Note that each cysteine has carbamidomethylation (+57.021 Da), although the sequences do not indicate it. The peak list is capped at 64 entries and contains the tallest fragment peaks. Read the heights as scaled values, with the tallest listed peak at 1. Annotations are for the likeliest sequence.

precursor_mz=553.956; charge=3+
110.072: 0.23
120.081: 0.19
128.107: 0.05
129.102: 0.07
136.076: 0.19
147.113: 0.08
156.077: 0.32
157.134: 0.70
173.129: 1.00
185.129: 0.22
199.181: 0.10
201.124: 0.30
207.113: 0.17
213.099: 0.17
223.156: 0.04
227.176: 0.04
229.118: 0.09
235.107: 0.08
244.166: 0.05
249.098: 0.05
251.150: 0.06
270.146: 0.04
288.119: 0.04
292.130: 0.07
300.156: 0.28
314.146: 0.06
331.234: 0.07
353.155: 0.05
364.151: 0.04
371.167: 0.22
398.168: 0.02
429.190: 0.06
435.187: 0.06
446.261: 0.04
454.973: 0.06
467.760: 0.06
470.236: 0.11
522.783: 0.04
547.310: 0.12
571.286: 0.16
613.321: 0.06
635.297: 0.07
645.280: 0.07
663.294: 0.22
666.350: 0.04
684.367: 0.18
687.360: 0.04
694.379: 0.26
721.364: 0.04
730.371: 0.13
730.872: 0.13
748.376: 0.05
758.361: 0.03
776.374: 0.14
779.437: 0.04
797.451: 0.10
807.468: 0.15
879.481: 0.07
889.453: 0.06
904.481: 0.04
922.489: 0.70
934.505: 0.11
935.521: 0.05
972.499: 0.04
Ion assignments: 110.072 is imm H, 120.081 is imm F, 136.076 is imm Y, 156.077 is y1, 173.129 is a2, 199.181 is internal-II-28, 201.124 is b2, 207.113 is internal-SF-28, 213.099 is y2, 223.156 is internal-HI-28, 227.176 is internal-II, 235.107 is internal-SF, 251.150 is internal-HI, 270.146 is b3-18, 292.130 is internal-YQ, 314.146 is y3, 353.155 is y4-18, 371.167 is y4, 398.168 is internal-SFY, 429.190 is internal-YQH, 467.760 is y9^2+, 470.236 is y5, 522.783 is y10-18^2+, 571.286 is y6, 613.321 is y11^2+, 684.367 is y7, 721.364 is y13-18^2+, 730.371 is y13^2+, 730.872 is y13^2+ isotope, 779.437 is y8-18, 797.451 is y8, 934.505 is y9
Assignment: SLSFYQHIITVGTGH
Estimated probability: 99%
Explained intensity: 53%
Backbone bonds with an ion: 11 of 14
Protein match: DDB1- and CUL4-associated factor 12-like protein 2 (DCAF12L2, Q5VW00)
Location: 355-369
Neutral mass: 1658.846 Da

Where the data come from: The sample originates from Homo sapiens. Fragmentation was carried out by HCD.